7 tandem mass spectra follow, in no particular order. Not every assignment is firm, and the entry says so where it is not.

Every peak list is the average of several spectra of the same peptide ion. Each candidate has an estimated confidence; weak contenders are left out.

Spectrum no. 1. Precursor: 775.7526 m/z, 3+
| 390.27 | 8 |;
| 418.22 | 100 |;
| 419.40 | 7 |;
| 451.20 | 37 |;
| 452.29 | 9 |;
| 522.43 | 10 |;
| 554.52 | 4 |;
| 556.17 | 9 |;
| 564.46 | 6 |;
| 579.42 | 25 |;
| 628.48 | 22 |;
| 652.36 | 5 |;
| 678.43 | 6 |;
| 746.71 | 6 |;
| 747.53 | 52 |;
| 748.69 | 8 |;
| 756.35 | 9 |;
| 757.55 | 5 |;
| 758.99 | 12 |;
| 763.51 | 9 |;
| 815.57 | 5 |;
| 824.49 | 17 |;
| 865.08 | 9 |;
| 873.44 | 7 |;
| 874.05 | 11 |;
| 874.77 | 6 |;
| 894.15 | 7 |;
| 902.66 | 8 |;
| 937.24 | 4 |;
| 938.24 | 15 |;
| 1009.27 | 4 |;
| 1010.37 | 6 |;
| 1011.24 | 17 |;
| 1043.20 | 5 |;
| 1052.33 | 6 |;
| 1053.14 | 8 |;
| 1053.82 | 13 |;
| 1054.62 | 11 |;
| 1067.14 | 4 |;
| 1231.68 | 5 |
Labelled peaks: 451.20 [y1 +K(+304.21)]; 522.43 [y2 +A]; 579.42 [y3 +G]; 678.43 [y4 +V]; 652.36 [b3 +(+304.21)-YAI]; 1231.68 [b8]; 824.49 [b12++]; 874.05 [b13++ +V]; 902.66 [b14++ +G]; 938.24 [b15++ +A]; 758.99 [b11-H2O++]; 815.57 [b12-H2O++]; 865.08 [b13-H2O++]; 452.29 [y1 M+1]
Call: (+304.21)-YAISSEEFTSDLVGAK(+304.21)
Estimated confidence: good, 90%
PTMs: an iTRAQ 8-plex tag on the N-terminus and an iTRAQ 8-plex tag on K16; Protein's organism: Arabidopsis thaliana; Order taken from the database: Y1-I3, S4-F8, T9-L12

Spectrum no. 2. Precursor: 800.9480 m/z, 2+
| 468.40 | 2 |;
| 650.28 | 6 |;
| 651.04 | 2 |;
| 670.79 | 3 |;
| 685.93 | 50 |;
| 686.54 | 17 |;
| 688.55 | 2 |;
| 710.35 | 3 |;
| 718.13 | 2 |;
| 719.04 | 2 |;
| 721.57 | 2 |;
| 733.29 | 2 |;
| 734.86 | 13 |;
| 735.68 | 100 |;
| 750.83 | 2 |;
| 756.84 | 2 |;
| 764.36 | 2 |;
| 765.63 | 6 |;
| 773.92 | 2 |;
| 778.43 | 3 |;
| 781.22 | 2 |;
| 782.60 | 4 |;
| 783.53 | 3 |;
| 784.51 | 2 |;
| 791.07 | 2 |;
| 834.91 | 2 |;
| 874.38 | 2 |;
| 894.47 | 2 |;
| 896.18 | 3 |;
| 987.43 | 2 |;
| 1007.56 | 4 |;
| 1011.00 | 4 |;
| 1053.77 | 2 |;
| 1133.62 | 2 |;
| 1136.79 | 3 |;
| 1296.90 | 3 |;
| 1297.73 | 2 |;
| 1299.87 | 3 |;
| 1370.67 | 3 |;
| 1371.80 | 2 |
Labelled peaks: 778.43 [y7]; 1133.62 [y12]; 894.47 [b7]; 1007.56 [b8 +I]; 1370.67 [b11 +EYA]; 1371.80 [b11 M+1]
Call: (+304.21)-YAGVGAAIEYAVL
Estimated confidence: good, 90%
PTMs: an iTRAQ 8-plex tag on the N-terminus; Protein's organism: Arabidopsis thaliana; Order taken from the database: A2-A6, E9-A11, V12-L13

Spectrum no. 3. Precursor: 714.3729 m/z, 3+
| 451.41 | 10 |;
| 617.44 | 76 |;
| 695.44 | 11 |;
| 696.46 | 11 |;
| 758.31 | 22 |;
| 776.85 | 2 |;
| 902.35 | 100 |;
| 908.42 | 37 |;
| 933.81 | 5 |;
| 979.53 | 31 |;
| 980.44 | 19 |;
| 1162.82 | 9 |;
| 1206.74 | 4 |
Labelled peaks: 908.42 [y6]; 979.53 [y7 +A]; 1162.82 [b9]; 617.44 [b10++ +A]; 902.35 [b14++]; 451.41 [y3-H2O]; 980.44 [y7 M+1]
Call: (+304.21)-LAPYTGAALAEYFMYR
Estimated confidence: good, 90%
PTMs: an iTRAQ 8-plex tag on the N-terminus; Protein's organism: Arabidopsis thaliana; Order taken from the database: L1-L9, E11-M14, Y15-R16

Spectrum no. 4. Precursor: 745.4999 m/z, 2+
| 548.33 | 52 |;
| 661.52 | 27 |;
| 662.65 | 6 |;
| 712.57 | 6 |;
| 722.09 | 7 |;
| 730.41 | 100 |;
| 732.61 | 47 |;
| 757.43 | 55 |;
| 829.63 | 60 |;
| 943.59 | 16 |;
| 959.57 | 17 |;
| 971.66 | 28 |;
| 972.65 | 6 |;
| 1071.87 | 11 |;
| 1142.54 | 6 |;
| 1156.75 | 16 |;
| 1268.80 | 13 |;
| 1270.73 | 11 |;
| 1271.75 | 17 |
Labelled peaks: 548.33 [y2 +K(+304.21)P]; 661.52 [y3 +L]; 732.61 [y4 +A]; 829.63 [b6]; 662.65 [y3 M+1]
Call: (+304.21)-VGLALALK(+304.21)P
Estimated confidence: tentative, 45%
Competing matches: (+304.21)-VGIALALK(+304.21)P (tentative, 45%)
The sequence fits with Ile and with Leu.

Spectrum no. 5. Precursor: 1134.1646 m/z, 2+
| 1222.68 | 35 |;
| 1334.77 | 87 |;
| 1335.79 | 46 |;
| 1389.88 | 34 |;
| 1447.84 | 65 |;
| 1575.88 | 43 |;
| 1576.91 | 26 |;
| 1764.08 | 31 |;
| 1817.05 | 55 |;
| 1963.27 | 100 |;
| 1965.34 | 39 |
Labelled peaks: 1334.77 [b11]; 1447.84 [b12 +L]; 1575.88 [b13 +Q]; 1817.05 [b15 +QL]; 1335.79 [b11 M+1]; 1576.91 [b13 M+1]
Call: (+304.21)-AEGGFLGADVILQQLK(+304.21)
Estimated confidence: good, 90%
PTMs: an iTRAQ 8-plex tag on the N-terminus and an iTRAQ 8-plex tag on K16; Protein's organism: Arabidopsis thaliana; Order taken from the database: A1-I11, Q14-L15

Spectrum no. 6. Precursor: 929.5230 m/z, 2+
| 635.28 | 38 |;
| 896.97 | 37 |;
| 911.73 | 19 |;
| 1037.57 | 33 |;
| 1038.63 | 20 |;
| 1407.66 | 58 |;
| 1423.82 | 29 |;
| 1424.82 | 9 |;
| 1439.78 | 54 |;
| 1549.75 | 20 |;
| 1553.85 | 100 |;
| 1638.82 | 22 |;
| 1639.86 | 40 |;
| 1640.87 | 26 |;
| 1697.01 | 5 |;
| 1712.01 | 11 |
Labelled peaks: 635.28 [b3 +(+304.21)-MAQ]; 1037.57 [b6 +LC(+57.02)E]; 1407.66 [b10]; 1038.63 [b6 M+1]
Call: (+304.21)-MAQLC(+57.02)ELTGVK(+304.21)
Estimated confidence: good, 90%
PTMs: an iTRAQ 8-plex tag on the N-terminus, carbamidomethylation on C5 and an iTRAQ 8-plex tag on K11; Order taken from the database: M1-Q3, L4-E6, L7-V10

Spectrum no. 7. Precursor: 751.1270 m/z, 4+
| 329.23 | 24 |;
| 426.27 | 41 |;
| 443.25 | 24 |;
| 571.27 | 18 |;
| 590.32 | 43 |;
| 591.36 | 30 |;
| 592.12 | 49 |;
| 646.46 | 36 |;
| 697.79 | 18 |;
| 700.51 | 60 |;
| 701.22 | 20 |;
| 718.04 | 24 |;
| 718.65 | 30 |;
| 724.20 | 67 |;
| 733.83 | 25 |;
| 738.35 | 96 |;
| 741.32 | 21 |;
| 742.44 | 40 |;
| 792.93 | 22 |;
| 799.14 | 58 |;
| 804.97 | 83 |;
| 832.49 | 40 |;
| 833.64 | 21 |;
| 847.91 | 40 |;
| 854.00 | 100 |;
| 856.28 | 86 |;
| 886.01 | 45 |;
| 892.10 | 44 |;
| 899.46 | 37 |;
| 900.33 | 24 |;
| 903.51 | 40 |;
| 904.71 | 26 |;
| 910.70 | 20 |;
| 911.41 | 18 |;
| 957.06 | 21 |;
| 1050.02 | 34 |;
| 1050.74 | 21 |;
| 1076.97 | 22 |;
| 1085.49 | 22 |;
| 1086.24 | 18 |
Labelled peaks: 329.23 [y3 +GPR]; 443.25 [y4 +N]; 590.32 [y5 +F]; 832.49 [y7 +NQ]; 903.51 [y8 +A]; 646.46 [y12++]; 804.97 [y15++ +STE]; 910.70 [y17++ +PN]; 592.12 [b5++]; 697.79 [b7++ +PN]; 741.32 [b8++ +S]; 856.28 [b10++ +TE]; 899.46 [b11++ +S]; 957.06 [b12++ +N(+0.98)]; 1050.02 [b14++ +GE]; 1085.49 [b15++ +A]; 426.27 [b2++ or y4-NH3]
Call: (+304.21)-NK(+304.21)PSFPNSTESN(+0.98)GEANQFNGPR
Estimated confidence: fair, 70%
Competing matches: (+304.21)-NK(+304.21)PSFPN(+0.98)STESNGEANQFNGPR (speculative, 20%); (+304.21)-N(+0.98)K(+304.21)PSFPNSTESNGEANQFNGPR (speculative, 10%)
Same sequence; the site is what is uncertain.
Protein's organism: Arabidopsis thaliana

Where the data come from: This sample is of Arabidopsis thaliana origin. These are CID spectra. Fragment tolerance: 0.5 m/z.